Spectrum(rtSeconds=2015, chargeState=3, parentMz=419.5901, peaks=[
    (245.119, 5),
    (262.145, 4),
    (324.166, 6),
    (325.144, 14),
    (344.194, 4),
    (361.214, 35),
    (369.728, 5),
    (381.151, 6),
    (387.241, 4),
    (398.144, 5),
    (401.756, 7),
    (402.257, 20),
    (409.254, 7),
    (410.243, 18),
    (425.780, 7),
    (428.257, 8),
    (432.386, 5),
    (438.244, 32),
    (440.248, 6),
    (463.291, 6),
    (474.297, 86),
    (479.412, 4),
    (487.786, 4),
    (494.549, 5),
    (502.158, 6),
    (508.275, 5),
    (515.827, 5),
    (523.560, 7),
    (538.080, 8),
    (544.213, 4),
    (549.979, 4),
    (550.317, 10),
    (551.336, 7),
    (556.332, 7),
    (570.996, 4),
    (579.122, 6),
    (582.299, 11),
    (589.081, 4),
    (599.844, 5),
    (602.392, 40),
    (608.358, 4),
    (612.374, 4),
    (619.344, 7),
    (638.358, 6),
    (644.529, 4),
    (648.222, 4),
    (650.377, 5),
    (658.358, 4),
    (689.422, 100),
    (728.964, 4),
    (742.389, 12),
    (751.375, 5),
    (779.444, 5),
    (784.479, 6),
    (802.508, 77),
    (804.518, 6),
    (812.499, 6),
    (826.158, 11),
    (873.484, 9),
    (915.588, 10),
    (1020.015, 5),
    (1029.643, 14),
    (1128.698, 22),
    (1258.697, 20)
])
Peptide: QVNILSKIVSR
Reliability: 99%
Also possible: none in contention
Modified residues: none | Formula: C55H101N17O16 | Calculated monoisotopic mass: 1255.7612 Da | Mass error: -10.1 ppm | Intensity explained: 51% | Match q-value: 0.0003 | Source protein: Nuclear pore complex protein Nup107 (NUP107, P57740) | Protein's organism: Homo sapiens | Precursor neutral mass: 1255.748 Da | Order not fixed by the main ion series: V2-N3, S10-R11
Fragment annotation: [(262.145, "y2 +SR"), (361.214, "y3 +V"), (474.297, "y4 +I"), (602.392, "y5 +K"), (689.422, "y6 +S"), (802.508, "y7 +L"), (401.756, "y7²⁺"), (915.588, "y8 +I"), (1128.698, "y10 +VN"), (245.119, "y2-NH3"), (324.166, "b3-H2O"), (325.144, "b3-NH3")]

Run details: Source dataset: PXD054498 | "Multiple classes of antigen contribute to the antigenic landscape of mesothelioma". The sample comes from Homo sapiens. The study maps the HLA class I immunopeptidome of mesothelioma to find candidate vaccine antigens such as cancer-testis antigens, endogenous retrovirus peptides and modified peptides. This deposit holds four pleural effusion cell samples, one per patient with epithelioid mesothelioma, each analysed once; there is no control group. Recorded for this sample: material: pleural effusion cells; clinical group: epithelioid malignant pleural mesothelioma; extract: HLA class I peptides (W6/32 immunoprecipitation). Protease digestion: not performed. Data acquired on Bruker Daltonics timsTOF series.